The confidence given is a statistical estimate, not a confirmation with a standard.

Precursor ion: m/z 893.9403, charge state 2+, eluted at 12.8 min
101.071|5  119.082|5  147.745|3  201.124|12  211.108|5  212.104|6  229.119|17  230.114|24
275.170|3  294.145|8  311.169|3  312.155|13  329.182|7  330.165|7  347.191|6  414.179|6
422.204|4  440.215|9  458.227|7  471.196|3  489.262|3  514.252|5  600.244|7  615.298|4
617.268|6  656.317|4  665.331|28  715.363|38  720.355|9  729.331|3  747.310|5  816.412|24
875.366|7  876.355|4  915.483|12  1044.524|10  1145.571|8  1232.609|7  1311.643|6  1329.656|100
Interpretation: EVTQPSTEVTPEDVQK (secure)
Mods: none
Elemental formula: C75H123N19O31
Calculated monoisotopic mass: 1785.8632 Da
Mass error: +1.6 ppm
Share of listed intensity explained: 83%
Cleavages seen: 10 of 15
Neutral mass: 1785.866 Da
Specificity: one end was not made by the enzyme
What each peak is:
m/z 275.17: y2
m/z 715.36: y6
m/z 816.41: y7
m/z 915.48: y8
m/z 1044.52: y9
m/z 1145.57: y10
m/z 1232.61: y11
m/z 1329.66: y12
m/z 665.33: y12++
m/z 229.12: b2
m/z 330.17: b3
m/z 458.23: b4
m/z 514.25: y9-NH3++
m/z 1311.64: y12-H2O
m/z 720.36: y13-H2O++
m/z 211.11: b2-H2O
m/z 312.16: b3-H2O
m/z 440.22: b4-H2O
m/z 201.12: a2
m/z 212.10: internal TQ-H2O
m/z 230.11: internal TQ
m/z 311.17: internal VTQ-H2O
m/z 329.18: internal VTQ
m/z 615.30: internal PSTEVT
m/z 101.07: imm(Q)

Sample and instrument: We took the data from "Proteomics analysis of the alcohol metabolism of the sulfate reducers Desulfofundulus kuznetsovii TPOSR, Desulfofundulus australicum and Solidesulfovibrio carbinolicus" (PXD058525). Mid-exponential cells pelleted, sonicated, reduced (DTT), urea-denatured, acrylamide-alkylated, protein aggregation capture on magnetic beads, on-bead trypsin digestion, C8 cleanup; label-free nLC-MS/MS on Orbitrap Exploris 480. The sample: organism: Desulfofundulus kuznetsovii; strain: TPOSR; material: cells; genotype: wild type; treatment: electron donor: lactate (control); dose: 20 mM; time: mid-exponential phase; setting: 55 °C. Proteins were cut into peptides with trypsin. These are HCD spectra acquired on Orbitrap Exploris 480.